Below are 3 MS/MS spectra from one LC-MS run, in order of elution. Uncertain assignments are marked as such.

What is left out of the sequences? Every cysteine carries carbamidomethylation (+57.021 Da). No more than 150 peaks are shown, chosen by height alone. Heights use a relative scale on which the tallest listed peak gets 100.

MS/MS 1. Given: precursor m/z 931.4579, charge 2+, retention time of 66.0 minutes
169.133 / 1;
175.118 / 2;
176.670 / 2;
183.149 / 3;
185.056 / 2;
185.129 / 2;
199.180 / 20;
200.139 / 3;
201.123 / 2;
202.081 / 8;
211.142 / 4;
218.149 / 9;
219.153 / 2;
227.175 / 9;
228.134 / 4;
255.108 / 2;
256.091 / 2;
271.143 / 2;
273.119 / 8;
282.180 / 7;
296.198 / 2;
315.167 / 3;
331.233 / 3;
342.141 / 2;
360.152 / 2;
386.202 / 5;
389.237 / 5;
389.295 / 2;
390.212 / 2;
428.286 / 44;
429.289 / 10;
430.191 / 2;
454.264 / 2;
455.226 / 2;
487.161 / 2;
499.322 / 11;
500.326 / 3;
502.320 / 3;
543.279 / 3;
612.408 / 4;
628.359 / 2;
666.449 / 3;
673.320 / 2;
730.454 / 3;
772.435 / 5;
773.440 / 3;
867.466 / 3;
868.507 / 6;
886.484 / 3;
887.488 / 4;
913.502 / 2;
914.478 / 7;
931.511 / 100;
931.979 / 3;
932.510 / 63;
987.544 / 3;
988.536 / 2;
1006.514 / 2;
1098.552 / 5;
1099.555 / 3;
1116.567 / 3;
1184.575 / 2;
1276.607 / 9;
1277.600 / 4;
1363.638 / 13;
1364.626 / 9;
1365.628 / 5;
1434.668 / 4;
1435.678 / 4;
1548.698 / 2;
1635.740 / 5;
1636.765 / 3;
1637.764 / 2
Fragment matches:
ion	m/z
y4	428.286
a2	199.180
y12	1363.638
y5	499.322
y4 13C	429.289
y2	218.149
y11	1276.607
b2	227.175
internal SN	202.081
internal SNA	273.119
internal LAP	282.180
y15	1635.740
internal ISNA	386.202
y7	772.435
y10-H2O	1098.552
y11 13C	1277.600
y13	1434.668
y6	612.408
y13 13C	1435.678
internal PL	211.142
internal PL-CO	183.149
y10	1116.567
y5 13C	500.326
y8	886.484
internal ISN	315.167
y7 13C	773.440
y2-H2O	200.139
y10-H2O 13C	1099.555
y3	331.233
y14	1548.698
b3-H2O	296.198
y12-H2O²⁺	673.320
y2-NH3	201.123
y2 13C	219.153
internal SNAS	360.152
internal LA	185.129
internal SNA-H2O	255.108
Top hit: IISNASCT(fo)TNCLAPLAK
Conf.: 75%
Other candidates: IISNASCTT(fo)NCLAPLAK (15%)
The peaks do not settle the modification site.
Protein match: Glyceraldehyde-3-phosphate dehydrogenase (GAPDH, P04406)

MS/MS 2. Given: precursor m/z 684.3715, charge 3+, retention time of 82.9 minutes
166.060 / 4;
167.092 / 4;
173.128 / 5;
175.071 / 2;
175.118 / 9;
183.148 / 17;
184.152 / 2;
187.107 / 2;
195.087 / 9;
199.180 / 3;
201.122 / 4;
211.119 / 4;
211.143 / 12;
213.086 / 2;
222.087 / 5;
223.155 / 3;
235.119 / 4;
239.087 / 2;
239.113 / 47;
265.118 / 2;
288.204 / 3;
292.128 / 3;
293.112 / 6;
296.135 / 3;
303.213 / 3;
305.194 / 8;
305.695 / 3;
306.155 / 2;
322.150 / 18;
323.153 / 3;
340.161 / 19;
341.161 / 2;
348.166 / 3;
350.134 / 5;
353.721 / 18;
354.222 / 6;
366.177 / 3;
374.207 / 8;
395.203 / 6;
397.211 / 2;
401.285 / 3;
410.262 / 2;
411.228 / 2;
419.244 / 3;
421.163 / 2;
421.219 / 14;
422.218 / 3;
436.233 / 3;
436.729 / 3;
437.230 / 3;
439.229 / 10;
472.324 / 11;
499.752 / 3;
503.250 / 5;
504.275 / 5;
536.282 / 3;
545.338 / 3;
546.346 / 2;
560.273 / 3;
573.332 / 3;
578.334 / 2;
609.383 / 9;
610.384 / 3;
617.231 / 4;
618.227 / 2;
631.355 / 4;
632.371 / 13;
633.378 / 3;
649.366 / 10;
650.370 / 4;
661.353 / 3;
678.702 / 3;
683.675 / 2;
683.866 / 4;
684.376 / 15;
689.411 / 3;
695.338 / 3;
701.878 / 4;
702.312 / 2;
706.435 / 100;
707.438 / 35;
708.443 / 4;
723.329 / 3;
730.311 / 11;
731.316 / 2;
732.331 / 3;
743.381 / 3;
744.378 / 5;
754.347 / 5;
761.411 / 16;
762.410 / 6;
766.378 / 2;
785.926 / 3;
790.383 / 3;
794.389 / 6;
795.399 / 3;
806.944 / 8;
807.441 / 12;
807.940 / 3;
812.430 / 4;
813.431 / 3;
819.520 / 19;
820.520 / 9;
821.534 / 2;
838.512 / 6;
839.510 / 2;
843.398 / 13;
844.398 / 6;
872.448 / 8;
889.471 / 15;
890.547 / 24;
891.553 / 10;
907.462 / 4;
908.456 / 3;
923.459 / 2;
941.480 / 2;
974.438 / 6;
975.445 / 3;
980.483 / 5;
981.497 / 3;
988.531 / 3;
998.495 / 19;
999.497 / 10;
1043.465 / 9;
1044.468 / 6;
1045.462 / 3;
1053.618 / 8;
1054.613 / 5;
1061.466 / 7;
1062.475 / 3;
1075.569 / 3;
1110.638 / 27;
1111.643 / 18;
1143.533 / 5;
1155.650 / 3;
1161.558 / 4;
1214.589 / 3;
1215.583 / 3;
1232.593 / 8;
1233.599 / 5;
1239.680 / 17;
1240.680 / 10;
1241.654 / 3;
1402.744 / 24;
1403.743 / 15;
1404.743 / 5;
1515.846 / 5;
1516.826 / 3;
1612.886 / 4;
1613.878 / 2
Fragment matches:
ion	m/z
y6	706.435
b2	239.113
y6 13C	707.438
y10	1110.638
y8	890.547
y12	1402.744
y7	819.520
b9	998.495
b3	340.161
b3-H2O	322.150
y6²⁺	353.721
y10 13C	1111.643
y11	1239.680
internal PI-CO	183.148
precursor³⁺	684.376
y12 13C	1403.743
b4-H2O	421.219
y14²⁺ 13C	807.441
internal PI	211.143
y4	472.324
b9 13C	999.497
b4	439.229
y8 13C	891.553
y11 13C	1240.680
b6	649.366
y5	609.383
y7 13C	820.520
y1	175.118
y5²⁺	305.194
y9	1053.618
internal PIY	374.207
b11	1232.593
y14²⁺	806.944
y6²⁺ 13C	354.222
internal YE	293.112
b9-H2O	980.483
internal YEG	350.134
y13	1515.846
b10-H2O	1143.533
y12 13C2	1404.743
b11 13C	1233.599
internal TV-CO	173.128
y9 13C	1054.613
internal PIYE	503.250
b7	812.430
internal PH	235.119
internal TV	201.122
b10	1161.558
b6-H2O	631.355
y12²⁺	701.878
y14	1612.886
b6 13C	650.370
a2	211.119
y6 13C2	708.443
b11-H2O 13C	1215.583
b3-H2O 13C	323.153
y5 13C	610.384
b11-H2O	1214.589
b9²⁺	499.752
y6-NH3	689.411
internal PIYEG	560.273
b5	536.282
y14²⁺ 13C2	807.940
y5²⁺ 13C	305.695
y2	288.204
internal PIYEGY	723.329
internal GYA	292.128
y3	401.285
b7 13C	813.431
precursor-NH3³⁺	678.702
b8-H2O	923.459
y7²⁺	410.262
internal PHA	306.155
y14 13C	1613.878
b3 13C	341.161
internal YE-CO	265.118
b8	941.480
internal PI-CO 13C	184.152
Top hit: THTVPIYEGYALPHAILR
Conf.: 99%
Other candidates: none found
Chemical formula: C96H147N25O25 | Precursor error: -3.6 ppm | Order taken from the database: T1-H2

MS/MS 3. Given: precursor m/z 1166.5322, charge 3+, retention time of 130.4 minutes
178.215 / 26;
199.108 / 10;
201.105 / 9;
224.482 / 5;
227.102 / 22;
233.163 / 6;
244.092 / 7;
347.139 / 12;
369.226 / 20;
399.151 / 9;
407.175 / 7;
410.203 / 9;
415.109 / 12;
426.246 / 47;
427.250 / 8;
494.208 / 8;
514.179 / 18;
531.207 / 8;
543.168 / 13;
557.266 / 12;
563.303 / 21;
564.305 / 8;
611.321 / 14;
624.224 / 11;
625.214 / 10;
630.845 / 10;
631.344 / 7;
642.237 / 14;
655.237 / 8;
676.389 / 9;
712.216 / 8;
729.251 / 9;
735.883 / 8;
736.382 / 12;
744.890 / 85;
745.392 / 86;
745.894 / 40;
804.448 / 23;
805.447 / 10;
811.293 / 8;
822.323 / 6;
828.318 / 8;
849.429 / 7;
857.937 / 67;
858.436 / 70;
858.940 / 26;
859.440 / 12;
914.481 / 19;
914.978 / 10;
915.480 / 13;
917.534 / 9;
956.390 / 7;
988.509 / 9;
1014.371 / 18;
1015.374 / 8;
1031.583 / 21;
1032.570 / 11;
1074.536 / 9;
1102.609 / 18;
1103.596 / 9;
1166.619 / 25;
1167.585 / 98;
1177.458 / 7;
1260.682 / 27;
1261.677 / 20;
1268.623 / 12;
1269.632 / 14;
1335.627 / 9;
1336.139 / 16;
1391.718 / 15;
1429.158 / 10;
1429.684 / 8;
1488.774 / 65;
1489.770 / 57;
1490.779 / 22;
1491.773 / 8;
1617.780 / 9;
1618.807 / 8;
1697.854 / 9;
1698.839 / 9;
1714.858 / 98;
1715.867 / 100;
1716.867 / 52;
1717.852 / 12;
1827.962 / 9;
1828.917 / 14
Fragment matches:
ion	m/z
y16 13C	1715.867
y16	1714.858
y14²⁺ 13C	745.392
y14²⁺	744.890
y16²⁺ 13C	858.436
y16²⁺	857.937
y14	1488.774
y14 13C	1489.770
y16 13C2	1716.867
y4	426.246
y14²⁺ 13C2	745.894
y12	1260.682
y16²⁺ 13C2	858.940
y7	804.448
internal PE	227.102
y14 13C2	1490.779
y5	563.303
y9	1031.583
y3	369.226
y12 13C	1261.677
y17²⁺	914.481
y10	1102.609
b9	1014.371
b5	514.179
y13	1391.718
b6	642.237
y17²⁺ 13C2	915.480
y16²⁺ 13C3	859.440
internal SCV	347.139
y14-NH3²⁺	736.382
internal DSD(-h2o)D	415.109
b6-H2O	624.224
y12²⁺	630.845
y7 13C	805.447
y17²⁺ 13C	914.978
internal PE-CO	199.108
b6-NH3	625.214
y16-NH3	1697.854
y6	676.389
y17	1827.962
y8	917.534
b4	399.151
y14-H2O²⁺	735.883
b9 13C	1015.374
internal SCVF	494.208
b7	828.318
y14 13C3	1491.773
y4 13C	427.250
b7-NH3	811.293
y5 13C	564.305
y12²⁺ 13C	631.344
b10	1177.458
internal CVF	407.175
internal DQ	244.092
y16-NH3²⁺	849.429
Top hit: VDSD(-h2o)DQWGEYSCVFLPEPMGTANIQLHGPPR
Conf.: 30%
Other candidates: VD(-h2o)SDDQWGEYSCVFLPEPMGTANIQLHGPPR (25%); VDSDD(-h2o)QWGEYSCVFLPEPMGTANIQLHGPPR (25%); VDS(-h2o)DDQWGEYSCVFLPEPMGTANIQLHGPPR (5%)
The peaks do not settle the modification site.
Protein match: Basigin (BSG, P35613)

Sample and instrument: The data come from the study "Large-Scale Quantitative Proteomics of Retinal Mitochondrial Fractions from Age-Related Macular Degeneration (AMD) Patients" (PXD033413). Sample: Homo sapiens. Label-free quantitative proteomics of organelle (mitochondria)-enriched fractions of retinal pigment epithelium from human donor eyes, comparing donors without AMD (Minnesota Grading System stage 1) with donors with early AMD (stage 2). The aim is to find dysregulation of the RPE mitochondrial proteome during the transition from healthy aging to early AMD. Sample conditions: material: retinal pigment epithelium, organelle-enriched fraction; clinical group: no AMD (Minnesota Grading System stage 1). Protease for the digest: trypsin. Tandem mass spectra were obtained on Orbitrap Fusion Lumos.